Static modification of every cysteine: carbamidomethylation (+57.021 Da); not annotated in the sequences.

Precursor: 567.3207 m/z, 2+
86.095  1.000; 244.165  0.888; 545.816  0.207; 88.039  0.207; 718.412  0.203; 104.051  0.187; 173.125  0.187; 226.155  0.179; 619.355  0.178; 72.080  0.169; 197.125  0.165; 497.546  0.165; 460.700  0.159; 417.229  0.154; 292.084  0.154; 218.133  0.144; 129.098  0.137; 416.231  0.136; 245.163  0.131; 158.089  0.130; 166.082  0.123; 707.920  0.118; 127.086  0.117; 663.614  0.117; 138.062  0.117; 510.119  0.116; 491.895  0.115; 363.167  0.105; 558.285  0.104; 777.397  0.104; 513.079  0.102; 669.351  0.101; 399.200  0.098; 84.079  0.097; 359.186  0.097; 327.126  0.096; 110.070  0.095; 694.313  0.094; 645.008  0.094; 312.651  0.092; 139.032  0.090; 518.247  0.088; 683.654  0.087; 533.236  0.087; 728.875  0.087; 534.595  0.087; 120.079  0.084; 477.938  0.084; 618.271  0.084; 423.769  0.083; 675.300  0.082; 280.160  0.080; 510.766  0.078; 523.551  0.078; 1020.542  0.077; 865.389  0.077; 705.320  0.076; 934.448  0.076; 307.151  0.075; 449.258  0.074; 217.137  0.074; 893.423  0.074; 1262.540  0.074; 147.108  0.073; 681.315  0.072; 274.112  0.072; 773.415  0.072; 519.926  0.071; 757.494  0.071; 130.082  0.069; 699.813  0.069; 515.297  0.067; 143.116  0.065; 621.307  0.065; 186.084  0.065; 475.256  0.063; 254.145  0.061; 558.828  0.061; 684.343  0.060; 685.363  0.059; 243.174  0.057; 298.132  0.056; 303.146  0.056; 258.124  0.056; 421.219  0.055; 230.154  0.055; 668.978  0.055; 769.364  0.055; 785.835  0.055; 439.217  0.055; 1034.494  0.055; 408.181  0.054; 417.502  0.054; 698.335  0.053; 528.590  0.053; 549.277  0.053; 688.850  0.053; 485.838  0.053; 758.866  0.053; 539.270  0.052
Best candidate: IMK[Carbamyl]VFLDPK
Match confidence: 0.85
Alternative assignments: none of these (prob. 0.15)
PTMs: carbamylation on K3 | Formula: C53H88N12O13S | Calculated mass: 1132.6315 Da | Mass error: -4.1 ppm | Protein: 40S ribosomal protein S7 (L484_019950, W9R7J6) | Protein positions: 150-158 | Residues whose order the peaks leave open: M2-K3, F5-L6, P8-K9
Assignments: 72.08: immonium V; 84.08: immonium K-NH3; 86.10: immonium L/I; 88.04: immonium D; 104.05: immonium M; 120.08: immonium F; 217.14: a2; 226.16: y2-H2O; 244.17: y2; 359.19: y3; 399.20: b3-NH3; 416.23: b3; 475.26: internal VFLD; 515.30: b4; 718.41: y6; 1020.54: y8

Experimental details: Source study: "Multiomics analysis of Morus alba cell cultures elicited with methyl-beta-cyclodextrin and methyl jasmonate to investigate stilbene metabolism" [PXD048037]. Source species: Morus alba. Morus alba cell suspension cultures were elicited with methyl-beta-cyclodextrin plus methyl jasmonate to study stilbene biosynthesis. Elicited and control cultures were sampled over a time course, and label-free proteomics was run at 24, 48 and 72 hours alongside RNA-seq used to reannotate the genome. The enzyme used for digestion was trypsin. Data were collected with CID fragmentation on 6550 iFunnel Q-TOF LC/MS.